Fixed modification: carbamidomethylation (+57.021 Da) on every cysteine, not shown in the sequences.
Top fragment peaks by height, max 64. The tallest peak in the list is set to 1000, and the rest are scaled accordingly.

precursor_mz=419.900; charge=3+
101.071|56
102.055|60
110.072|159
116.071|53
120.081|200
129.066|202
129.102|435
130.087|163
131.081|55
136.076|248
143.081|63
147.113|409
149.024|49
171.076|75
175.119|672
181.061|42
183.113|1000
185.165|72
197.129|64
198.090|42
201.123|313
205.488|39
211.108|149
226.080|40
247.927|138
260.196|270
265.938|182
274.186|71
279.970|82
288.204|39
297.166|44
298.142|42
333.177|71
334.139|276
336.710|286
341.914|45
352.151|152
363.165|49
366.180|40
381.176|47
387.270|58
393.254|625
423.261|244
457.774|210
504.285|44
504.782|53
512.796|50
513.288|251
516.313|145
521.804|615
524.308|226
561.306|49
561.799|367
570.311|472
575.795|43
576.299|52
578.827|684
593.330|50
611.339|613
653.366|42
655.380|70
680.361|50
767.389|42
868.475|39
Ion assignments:
- 175.119: y_1
- 274.186: y_2
- 387.270: y_3
- 516.313: y_4
- 336.710: y_5(2+)
- 393.254: y_6(2+)
- 457.774: y_7(2+)
- 521.804: y_8(2+)
- 578.827: y_9(2+)
- 655.380: y_5-NH3
- 512.796: y_8-H2O(2+)
- 513.288: y_8-NH3(2+)
- 570.311: y_9-NH3(2+)
- 198.090: b_2-H2O
- 101.071: imm. Q
- 102.055: imm. E
Proposed peptide: TNQEIREIVR, strong
Elemental formula: C52H92N18O18
Calculated mass: 1256.6837 Da
Share of listed intensity explained: 38%
Cleavages seen: 9 of 9
Source protein: Annexin A7 (ANXA7, P20073)
Position in protein: 288-297
Protein's organism: Homo sapiens
Residues whose order the peaks leave open: none

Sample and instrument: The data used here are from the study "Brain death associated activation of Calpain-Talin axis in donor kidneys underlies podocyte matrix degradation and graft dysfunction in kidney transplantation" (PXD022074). This one is from Homo sapiens. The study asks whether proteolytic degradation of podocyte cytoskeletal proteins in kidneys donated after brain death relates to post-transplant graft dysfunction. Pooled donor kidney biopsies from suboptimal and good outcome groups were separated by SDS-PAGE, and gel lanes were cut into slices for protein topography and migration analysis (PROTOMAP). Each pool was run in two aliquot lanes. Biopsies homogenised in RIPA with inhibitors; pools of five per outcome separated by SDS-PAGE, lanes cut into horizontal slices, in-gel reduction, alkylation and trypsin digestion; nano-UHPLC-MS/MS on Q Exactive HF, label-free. Conditions of this sample: run type: fraction series; material: kidney cortex biopsy, pooled; fraction: gel slice 14. Protein digestion was performed with trypsin. The spectra were recorded on Q Exactive HF.